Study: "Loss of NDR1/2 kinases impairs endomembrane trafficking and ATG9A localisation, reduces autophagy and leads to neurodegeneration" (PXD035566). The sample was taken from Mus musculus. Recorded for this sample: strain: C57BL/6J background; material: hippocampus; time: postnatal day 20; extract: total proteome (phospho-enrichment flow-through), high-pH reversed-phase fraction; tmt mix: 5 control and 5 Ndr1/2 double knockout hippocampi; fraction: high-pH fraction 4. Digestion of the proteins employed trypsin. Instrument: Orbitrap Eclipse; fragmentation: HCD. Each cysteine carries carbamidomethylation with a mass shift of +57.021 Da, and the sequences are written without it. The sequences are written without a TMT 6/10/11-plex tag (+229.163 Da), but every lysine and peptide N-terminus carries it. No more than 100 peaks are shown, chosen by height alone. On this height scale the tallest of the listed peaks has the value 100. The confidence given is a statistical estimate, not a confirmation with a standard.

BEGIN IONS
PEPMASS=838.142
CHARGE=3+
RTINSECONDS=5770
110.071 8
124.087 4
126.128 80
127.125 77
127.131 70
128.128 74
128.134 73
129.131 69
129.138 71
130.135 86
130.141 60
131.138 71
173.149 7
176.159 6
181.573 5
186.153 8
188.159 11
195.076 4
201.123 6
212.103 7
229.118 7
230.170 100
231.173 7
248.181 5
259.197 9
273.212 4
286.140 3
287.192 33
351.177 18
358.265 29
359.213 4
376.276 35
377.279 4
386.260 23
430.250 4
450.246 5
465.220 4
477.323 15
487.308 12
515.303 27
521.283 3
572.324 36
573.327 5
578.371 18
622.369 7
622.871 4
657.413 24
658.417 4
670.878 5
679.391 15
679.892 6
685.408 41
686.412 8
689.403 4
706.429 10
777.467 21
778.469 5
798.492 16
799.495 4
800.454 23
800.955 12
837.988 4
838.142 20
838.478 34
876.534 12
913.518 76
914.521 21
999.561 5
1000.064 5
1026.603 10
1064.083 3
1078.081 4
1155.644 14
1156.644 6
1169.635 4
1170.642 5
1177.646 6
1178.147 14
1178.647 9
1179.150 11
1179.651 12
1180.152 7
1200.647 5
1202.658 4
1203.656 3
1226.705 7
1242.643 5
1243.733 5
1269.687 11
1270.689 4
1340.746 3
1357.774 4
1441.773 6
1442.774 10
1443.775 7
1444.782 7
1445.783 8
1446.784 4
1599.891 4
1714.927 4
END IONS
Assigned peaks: 376.276 y1 +K, 477.323 y2 +T, 578.371 y3 +T, 706.429 y4 +Q, 777.467 y5 +A, 876.534 y6 +V, 1243.733 y9 +PNR, 622.369 y9(2+), 1357.774 y10 +N, 679.391 y10(2+), 1599.891 y12 +IE, 800.454 y12(2+), 1714.927 y13 +D, 999.561 y16(2+) +GLI, 1064.083 y17(2+) +E, 287.192 b1 +G, 386.260 b2 +V, 515.303 b3 +E, 572.324 b4 +G, 685.408 b5 +L, 798.492 b6 +I, 913.518 b7 +D, 1026.603 b8 +I, 1155.644 b9 +E, 1269.687 b10 +N, 689.403 y4-NH3, 1226.705 y9-NH3, 1340.746 y10-NH3, 670.878 y10-NH3(2+), 259.197 a1, 358.265 a2, 487.308 a3, 657.413 a5, 838.142 p(3+), 201.123 VE-CO internal, 212.103 NP internal, 229.118 VE internal, 286.140 VEG internal, 230.170 cleaved tag, 126.128 tag reporter, 127.125 tag reporter, 127.131 tag reporter, 128.128 tag reporter, 128.134 tag reporter, 129.131 tag reporter, 129.138 tag reporter, 130.135 tag reporter, 130.141 tag reporter, 131.138 tag reporter, 231.173 cleaved tag M+1, 377.279 y1 M+1, 573.327 b4 M+1, 622.871 y9(2+) M+1, 658.417 a5 M+1, 679.892 y10(2+) M+1, 686.412 b5 M+1, 778.469 y5 M+1, 799.495 b6 M+1, 800.955 y12(2+) M+1, 838.478 p(3+) M+1, 914.521 b7 M+1, 1000.064 y16(2+) M+1, 1156.644 b9 M+1, 1270.689 b10 M+1
Candidate: GVEGLIDIENPNRVAQTTK, probability 99%
Molecular formula: C103[13C]8H188N28[15N]2O35
Calculated monoisotopic mass: 2511.4062 Da
Matched intensity: 87%
Bond coverage: 16 of 18
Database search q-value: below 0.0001
Source protein: 28 kDa heat- and acid-stable phosphoprotein (Pdap1, Q3UHX2)
Location: 76-94
Residues the ladder does not order: P11-R13